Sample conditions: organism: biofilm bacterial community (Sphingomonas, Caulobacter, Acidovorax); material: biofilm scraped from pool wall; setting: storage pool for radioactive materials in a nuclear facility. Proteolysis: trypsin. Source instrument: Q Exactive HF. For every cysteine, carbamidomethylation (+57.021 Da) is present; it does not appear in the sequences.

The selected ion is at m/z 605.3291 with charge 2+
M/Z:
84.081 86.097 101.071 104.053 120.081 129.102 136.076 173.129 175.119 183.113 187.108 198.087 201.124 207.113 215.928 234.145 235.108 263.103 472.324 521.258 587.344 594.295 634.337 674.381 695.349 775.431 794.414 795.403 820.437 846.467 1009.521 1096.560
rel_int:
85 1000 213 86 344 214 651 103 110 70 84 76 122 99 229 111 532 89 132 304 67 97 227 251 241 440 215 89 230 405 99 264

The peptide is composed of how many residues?
Its length is 11 residues.

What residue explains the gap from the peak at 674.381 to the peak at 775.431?
Subtraction gives 101.050, which matches the residue mass of threonine (T) (101.048).

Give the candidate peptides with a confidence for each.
{"ISYATSDALLR": 0.99}

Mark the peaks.
y1 +R	175.119
y4 +ALL	472.324
y5 +D	587.344
y6 +S	674.381
y7 +T	775.431
y8 +A	846.467
y9 +Y	1009.521
y10 +S	1096.560
b2 +IS	201.124
b2-H2O	183.113
a2	173.129
internal YA-CO	207.113
internal YA	235.108
imm(L/I)	86.097
imm(Y)	136.076

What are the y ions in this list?
y1, y4, y5, y6, y7, y8, y9 and y10.

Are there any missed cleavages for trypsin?
None.

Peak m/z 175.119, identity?
The annotation at m/z 175.119 is y1, which stands for the last residue (R), charge 1+.

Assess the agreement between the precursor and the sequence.
Compared with the calculated m/z (605.3273), the error amounts to +2.9 ppm.